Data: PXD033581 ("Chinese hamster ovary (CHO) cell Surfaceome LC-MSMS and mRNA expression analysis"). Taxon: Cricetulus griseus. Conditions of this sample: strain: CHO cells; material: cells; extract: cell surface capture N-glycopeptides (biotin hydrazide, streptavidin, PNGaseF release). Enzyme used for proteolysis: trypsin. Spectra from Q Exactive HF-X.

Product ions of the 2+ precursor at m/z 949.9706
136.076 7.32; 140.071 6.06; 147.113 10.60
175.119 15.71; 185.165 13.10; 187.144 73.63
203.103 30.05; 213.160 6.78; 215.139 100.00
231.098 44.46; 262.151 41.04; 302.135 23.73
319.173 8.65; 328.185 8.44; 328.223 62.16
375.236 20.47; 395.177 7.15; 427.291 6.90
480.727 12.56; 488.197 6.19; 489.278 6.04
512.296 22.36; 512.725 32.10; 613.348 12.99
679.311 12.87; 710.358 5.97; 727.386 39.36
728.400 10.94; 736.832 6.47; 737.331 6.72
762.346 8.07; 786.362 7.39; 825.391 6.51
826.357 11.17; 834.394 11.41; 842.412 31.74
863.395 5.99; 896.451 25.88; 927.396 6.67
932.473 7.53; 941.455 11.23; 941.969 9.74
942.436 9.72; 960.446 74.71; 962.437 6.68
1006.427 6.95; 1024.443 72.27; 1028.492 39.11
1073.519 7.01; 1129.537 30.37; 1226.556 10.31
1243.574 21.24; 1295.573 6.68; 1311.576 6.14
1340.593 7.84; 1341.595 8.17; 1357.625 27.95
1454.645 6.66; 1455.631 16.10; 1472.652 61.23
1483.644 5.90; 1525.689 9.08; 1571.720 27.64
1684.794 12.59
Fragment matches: 175.12 is y1 | 185.17 is int. LV-CO | 187.14 is a2 | 213.16 is int. LV | 215.14 is b2 | 262.15 is y2 | 328.19 is int. LVD | 328.22 is b3 | 375.24 is y3 | 427.29 is b4 | 512.30 is y4 | 613.35 is y5 | 679.31 is y11++ | 710.36 is y6-NH3 | 727.39 is y6 | 736.83 is y12++ | 737.33 is y12++ iso1 | 786.36 is y13++ | 825.39 is y7-NH3 | 834.39 is y14-NH3++ | 842.41 is y7 | 941.46 is parent-NH3++ | 1028.49 is y8 | 1129.54 is y9 | 1226.56 is y10-NH3 | 1243.57 is y10 | 1340.59 is y11-NH3 | 1341.60 is y11-NH3 iso1 | 1357.63 is y11 | 1454.65 is y12-H2O | 1455.63 is y12-NH3 | 1472.65 is y12 | 1571.72 is y13 | 1684.79 is y14
Best match: TILVDNNTWN(+0.98)NTHISR (confidence 98%)
Modifications: deamidation on N10
Elemental formula: C81H127N25O28
Theoretical neutral mass: 1897.9282 Da
Share of listed intensity explained: 62%
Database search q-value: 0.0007